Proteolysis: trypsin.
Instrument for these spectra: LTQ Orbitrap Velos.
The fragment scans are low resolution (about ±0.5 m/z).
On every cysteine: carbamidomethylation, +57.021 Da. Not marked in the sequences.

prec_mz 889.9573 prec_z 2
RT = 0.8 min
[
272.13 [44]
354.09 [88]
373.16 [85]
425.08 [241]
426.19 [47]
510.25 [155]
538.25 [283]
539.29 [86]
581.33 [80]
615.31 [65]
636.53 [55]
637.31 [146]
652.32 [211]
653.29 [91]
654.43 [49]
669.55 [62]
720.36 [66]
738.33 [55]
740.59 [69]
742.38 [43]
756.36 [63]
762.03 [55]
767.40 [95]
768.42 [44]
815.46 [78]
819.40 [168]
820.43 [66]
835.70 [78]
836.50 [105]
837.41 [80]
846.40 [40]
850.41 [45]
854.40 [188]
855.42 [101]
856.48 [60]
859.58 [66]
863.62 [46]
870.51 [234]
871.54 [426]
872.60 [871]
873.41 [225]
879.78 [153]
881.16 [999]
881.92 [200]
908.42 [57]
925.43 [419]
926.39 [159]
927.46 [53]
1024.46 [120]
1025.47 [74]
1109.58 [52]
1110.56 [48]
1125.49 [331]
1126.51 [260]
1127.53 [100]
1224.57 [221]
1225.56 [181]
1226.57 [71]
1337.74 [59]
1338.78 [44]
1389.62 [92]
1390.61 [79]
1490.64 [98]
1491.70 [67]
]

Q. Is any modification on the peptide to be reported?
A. No.

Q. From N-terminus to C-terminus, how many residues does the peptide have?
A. Length: 18 residues.

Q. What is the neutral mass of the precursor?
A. The neutral mass is 1777.900 Da, from (m/z − 1.00728) × 2.

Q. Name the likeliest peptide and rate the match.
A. QQGGAIVTVASDAAHTPR
Estimated confidence: confident, 99%

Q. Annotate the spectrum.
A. {"272.13": "y2", "354.09": "b4-NH3", "373.16": "y3", "425.08": "b5-NH3", "426.19": "b5-NH3 isotope", "510.25": "y4", "538.25": "b6-NH3", "539.29": "b6-NH3 isotope", "581.33": "y5", "637.31": "b7-NH3", "652.32": "y6", "653.29": "y6 isotope", "669.55": "y13++", "738.33": "b8-NH3", "762.03": "y16++", "767.40": "y7", "768.42": "y7 isotope", "836.50": "b9-H2O", "854.40": "y8 or b9", "881.16": "p-H2O++", "925.43": "y9", "926.39": "y9 isotope", "1024.46": "y10", "1025.47": "y10 isotope", "1109.58": "b12-H2O", "1125.49": "y11", "1126.51": "y11 isotope", "1127.53": "b12", "1224.57": "y12", "1225.56": "y12 isotope", "1337.74": "y13", "1338.78": "y13 isotope", "1389.62": "b15-NH3", "1490.64": "b16-NH3", "1491.70": "b16-NH3 isotope"}